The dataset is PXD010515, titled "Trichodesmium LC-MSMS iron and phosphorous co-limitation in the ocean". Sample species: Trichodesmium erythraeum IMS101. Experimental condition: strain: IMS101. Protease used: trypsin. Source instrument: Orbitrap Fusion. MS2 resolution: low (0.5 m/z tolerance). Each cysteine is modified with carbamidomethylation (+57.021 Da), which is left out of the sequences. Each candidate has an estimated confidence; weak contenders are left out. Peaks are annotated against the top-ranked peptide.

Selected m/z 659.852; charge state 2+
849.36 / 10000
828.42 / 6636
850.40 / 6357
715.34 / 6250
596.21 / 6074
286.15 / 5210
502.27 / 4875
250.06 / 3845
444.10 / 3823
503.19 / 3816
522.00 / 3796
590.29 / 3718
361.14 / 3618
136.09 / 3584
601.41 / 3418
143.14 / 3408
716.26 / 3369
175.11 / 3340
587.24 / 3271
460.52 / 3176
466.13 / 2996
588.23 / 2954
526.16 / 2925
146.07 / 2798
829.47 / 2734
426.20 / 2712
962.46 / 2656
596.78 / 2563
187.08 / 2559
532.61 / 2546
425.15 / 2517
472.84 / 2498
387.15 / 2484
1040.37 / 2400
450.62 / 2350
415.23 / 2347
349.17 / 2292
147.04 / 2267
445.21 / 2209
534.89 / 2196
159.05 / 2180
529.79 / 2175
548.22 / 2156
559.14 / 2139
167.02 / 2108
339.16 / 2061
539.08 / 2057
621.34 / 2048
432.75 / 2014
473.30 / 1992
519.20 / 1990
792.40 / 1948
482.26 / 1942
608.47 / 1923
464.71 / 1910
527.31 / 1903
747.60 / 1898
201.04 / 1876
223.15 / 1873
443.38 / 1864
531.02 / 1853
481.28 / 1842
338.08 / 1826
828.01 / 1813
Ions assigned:
| m/z | ion |
|---|---|
| 175.11 | y1 |
| 590.29 | y6 |
| 792.40 | y8 |
| 849.36 | y9 |
| 425.15 | y9++ |
| 962.46 | y10 |
| 187.08 | b2 |
| 286.15 | b3 |
| 415.23 | y4-NH3 |
| 339.16 | b4-H2O |
| 159.05 | a2 |
| 850.40 | y9 iso1 |
Putative peptide: SVVALGSDTGGSIR
Match probability: 99%
Close rivals: n/a
Theoretical neutral mass: 1317.6888 Da
Matched intensity: 24%
Bonds covered: 7 of 13
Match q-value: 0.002
Protein match: Glutamyl-tRNA(Gln) amidotransferase subunit A (gatA, Q113L8)
Protein positions: 163-176
Taxon: Trichodesmium erythraeum
Measured neutral mass: 1317.689 Da
Peptide ends: one end was not made by the enzyme
Order not shown by the fragments: S1-V2, S7-D8, T9-I13